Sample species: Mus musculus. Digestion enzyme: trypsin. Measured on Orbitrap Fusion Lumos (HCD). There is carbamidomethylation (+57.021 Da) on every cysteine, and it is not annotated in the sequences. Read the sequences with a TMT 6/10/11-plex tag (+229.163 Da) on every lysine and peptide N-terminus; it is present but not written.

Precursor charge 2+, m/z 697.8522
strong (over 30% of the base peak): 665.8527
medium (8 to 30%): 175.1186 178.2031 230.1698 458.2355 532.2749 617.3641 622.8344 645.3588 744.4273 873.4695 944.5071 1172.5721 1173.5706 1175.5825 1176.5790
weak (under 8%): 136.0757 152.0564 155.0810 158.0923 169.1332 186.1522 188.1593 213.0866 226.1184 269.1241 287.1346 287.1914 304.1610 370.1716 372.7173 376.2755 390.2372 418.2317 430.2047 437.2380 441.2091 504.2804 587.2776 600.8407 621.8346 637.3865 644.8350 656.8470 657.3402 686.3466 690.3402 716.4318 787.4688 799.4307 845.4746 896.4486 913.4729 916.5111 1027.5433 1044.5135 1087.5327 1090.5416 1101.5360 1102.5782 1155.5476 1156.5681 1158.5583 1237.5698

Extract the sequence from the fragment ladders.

The precursor has m/z 697.8522 and charge 2+, which gives a neutral mass of 1393.690 Da.

b ladder (N-terminus first), start = proton (1.007):
b1 287.1914: +286.1841 = G with the terminal +229.16
b2 418.2317: +131.0403 = M
b3 532.2749: +114.0432 = N
b4 645.3588: +113.0839 = L/I
b5 744.4273: +99.0685 = V
b6 873.4695: +129.0422 = E
b7 944.5071: +71.0376 = A
Subtracting water and the last b ion from MH+: 432.18 = a gap, left open

From these steps alone: GMNLVEA<432.18>. L stands for leucine or isoleucine, which have the same mass.

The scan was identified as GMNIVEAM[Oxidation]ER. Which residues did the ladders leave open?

432.18 Da is M[Oxidation]ER, whose residues add up to 432.179.
Calculated mass 1393.690 Da; observed 1393.690 Da.

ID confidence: high
Labelled peaks: 175.1186 -> y(1), 304.1610 -> y(2), 287.1914 -> b(1), 418.2317 -> b(2), 532.2749 -> b(3), 645.3588 -> b(4), 744.4273 -> b(5), 873.4695 -> b(6), 944.5071 -> b(7), 158.0923 -> y(1)-17, 287.1346 -> y(2)-17, 458.2355 -> y(4)-64, 587.2776 -> y(5)-64, 686.3466 -> y(6)-64, 799.4307 -> y(7)-64, 913.4729 -> y(8)-64, 1044.5135 -> y(9)-64, 1027.5433 -> b(8)-64, 390.2372 -> a(2), 504.2804 -> a(3), 617.3641 -> a(4), 716.4318 -> a(5), 845.4746 -> a(6), 916.5111 -> a(7), 665.8527 -> precursor-64^2+, 230.1698 -> cleaved tag